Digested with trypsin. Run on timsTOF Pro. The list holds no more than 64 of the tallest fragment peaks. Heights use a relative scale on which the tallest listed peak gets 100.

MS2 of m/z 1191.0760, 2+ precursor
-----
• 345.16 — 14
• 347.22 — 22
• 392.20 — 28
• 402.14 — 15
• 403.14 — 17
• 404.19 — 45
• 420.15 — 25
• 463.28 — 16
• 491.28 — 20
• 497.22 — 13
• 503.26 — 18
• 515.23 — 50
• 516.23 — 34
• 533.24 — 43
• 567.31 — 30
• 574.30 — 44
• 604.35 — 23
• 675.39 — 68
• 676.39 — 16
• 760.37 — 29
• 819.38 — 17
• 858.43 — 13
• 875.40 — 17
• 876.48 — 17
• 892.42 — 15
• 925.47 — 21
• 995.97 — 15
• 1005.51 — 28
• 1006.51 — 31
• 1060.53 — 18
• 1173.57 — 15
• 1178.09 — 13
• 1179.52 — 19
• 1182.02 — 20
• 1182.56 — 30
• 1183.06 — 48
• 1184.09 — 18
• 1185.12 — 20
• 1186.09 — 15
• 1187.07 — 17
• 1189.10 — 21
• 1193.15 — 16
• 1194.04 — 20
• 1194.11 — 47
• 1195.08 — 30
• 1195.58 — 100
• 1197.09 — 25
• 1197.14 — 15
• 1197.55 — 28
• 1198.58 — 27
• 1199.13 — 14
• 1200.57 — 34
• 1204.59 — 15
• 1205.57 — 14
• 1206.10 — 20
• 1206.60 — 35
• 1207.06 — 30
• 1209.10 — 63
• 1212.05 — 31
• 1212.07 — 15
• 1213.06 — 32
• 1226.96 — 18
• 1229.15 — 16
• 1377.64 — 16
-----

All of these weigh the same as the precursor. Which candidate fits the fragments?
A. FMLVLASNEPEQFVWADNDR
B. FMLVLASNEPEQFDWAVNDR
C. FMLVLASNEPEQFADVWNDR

Choice B (FMLVLASNEPEQFDWAVNDR).

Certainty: 0.99
Annotation: 392.20 (b3), 404.19 (y3), 463.28 (a4), 491.28 (b4), 503.26 (y4), 574.30 (y5), 604.35 (b5), 675.39 (b6), 760.37 (y6), 875.40 (y7), 876.48 (b8), 1005.51 (b9), 1006.51 (b9 iso1), 1182.56 (precursor-NH3++), 1183.06 (precursor-NH3++ iso1)